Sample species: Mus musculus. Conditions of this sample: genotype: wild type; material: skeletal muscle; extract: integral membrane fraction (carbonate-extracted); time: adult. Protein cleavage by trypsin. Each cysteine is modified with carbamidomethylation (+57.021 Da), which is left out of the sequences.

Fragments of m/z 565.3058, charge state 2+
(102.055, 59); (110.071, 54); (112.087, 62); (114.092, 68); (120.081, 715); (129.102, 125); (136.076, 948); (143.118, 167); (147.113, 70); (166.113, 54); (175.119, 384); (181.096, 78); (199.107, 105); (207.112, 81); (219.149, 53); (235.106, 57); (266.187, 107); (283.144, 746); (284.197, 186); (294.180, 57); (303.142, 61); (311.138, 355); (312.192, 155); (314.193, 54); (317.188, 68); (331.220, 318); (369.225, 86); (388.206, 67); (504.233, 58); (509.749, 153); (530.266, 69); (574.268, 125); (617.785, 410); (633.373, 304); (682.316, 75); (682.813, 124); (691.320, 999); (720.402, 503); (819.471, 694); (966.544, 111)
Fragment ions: Imm-R-NH3 (112.087) | Imm-F (120.081) | Imm-Y (136.076) | y1+ (175.119) | int PT-H2O (181.096) | int PT (199.107) | a2+ (283.144) | int PTL-H2O (294.180) | b2+ (311.138) | int PTL (312.192) | y5++ (317.188) | y5+ (633.373) | y6+ (720.402) | y7+ (819.471) | y8+ (966.544)
ID: YFVSPTLFR (prob. 0.99)
Theoretical neutral mass: 1128.5968 Da
Matched intensity: 59%
Precursor neutral mass: 1128.597 Da
Stretches of unproven order: P5-F8